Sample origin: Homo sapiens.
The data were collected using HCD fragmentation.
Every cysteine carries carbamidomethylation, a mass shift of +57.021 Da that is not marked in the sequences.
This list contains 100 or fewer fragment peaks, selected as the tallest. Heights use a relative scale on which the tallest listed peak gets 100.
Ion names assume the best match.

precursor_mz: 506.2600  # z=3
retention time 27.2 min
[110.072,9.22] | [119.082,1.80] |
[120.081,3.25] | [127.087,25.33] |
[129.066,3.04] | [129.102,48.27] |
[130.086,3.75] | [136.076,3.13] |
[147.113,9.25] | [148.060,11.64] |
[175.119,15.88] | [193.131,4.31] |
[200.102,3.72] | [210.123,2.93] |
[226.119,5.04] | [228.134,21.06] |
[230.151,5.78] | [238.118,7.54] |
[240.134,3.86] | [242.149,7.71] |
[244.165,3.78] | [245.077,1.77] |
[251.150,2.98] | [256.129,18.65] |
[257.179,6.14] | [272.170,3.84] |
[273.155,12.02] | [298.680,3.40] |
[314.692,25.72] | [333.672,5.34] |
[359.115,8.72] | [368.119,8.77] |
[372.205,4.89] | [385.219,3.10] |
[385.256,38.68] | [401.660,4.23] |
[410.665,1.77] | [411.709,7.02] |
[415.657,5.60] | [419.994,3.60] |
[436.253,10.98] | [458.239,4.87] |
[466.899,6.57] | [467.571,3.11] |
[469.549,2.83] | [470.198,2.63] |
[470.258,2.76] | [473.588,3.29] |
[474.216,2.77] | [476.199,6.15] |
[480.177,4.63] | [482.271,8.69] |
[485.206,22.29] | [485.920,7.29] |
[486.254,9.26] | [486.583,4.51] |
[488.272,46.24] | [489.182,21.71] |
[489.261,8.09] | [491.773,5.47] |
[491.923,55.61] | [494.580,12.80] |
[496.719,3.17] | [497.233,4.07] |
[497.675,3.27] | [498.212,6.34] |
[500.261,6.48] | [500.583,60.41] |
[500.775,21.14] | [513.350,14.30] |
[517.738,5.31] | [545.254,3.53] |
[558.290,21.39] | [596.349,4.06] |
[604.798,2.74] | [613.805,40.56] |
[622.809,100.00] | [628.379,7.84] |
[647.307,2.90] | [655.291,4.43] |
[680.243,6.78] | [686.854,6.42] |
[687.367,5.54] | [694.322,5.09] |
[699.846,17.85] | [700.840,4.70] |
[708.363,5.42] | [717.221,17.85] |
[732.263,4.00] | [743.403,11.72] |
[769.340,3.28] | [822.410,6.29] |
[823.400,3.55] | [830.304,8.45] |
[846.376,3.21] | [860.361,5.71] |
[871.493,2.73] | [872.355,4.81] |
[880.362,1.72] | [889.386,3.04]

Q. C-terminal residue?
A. Arginine, i.e. R.

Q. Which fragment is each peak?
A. 175.119 y1 +R; 385.256 y3 +PI; 193.131 y3^2+; 513.350 y4 +K; 257.179 y4^2+; 628.379 y5 +D; 314.692 y5^2+; 743.403 y6 +D; 372.205 y6^2+; 871.493 y7 +K; 436.253 y7^2+; 500.775 y8^2+ +E; 558.290 y9^2+ +D; 622.809 y10^2+ +E; 686.854 y11^2+ +K; 458.239 y11^3+; 273.155 b2 +[Carbamyl]-TK; 889.386 b7; 491.773 y8-18^2+; 613.805 y10-18^2+; 256.129 b2-17; 872.355 b7-17; 500.583 parent-17^3+; 245.077 ED internal

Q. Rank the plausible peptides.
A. [Carbamyl]-TKEDEKDDKPIR
How sure: 0.90
Alternatives: TK[Carbamyl]EDEKDDKPIR (0.05)
Localization is not certain.